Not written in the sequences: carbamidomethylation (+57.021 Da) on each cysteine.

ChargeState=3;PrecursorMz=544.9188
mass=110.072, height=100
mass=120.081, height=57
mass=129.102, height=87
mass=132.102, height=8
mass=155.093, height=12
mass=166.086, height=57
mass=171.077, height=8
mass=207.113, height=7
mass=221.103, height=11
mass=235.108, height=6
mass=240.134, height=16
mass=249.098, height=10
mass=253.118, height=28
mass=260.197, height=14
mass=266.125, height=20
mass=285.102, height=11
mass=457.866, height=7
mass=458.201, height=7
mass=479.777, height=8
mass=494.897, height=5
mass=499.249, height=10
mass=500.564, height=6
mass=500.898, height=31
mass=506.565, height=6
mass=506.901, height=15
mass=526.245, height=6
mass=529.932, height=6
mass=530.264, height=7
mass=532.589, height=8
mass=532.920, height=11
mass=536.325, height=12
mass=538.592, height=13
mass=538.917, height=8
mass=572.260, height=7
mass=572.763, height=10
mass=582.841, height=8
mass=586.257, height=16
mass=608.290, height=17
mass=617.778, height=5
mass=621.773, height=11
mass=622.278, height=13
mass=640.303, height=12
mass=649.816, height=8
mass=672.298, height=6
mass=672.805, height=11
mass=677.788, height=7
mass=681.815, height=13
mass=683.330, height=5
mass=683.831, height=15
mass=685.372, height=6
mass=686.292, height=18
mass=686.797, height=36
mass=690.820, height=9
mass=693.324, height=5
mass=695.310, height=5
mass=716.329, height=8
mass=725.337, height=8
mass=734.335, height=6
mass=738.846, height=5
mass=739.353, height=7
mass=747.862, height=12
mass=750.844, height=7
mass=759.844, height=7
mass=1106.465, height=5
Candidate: HM(ox)QLQSKHDSATSF, 0.90
Calculated mass: 1631.7362 Da
Cleavages seen: 5 of 13
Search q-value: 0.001
Source protein: Beta-soluble NSF attachment protein (NAPB, Q9H115)
Protein positions: 72-85
Taxon: Homo sapiens
Measured neutral mass: 1631.735 Da
Peak labels: {"110.072": "imm. H", "120.081": "imm. F", "166.086": "y1", "221.103": "b2-CH4SO", "235.108": "y2-H2O", "253.118": "y2", "285.102": "b2", "526.245": "b4", "538.917": "prec-H2O^3", "640.303": "b11^2", "681.815": "b12-H2O^2", "690.820": "b12^2", "725.337": "b13-H2O^2", "734.335": "b13^2"}

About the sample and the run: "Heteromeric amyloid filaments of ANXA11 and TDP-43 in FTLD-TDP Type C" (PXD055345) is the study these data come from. The sample was sourced from Homo sapiens. Proteins were cut into peptides with chymotrypsin. Peptides were fragmented with HCD and the spectra were recorded on Q Exactive Plus.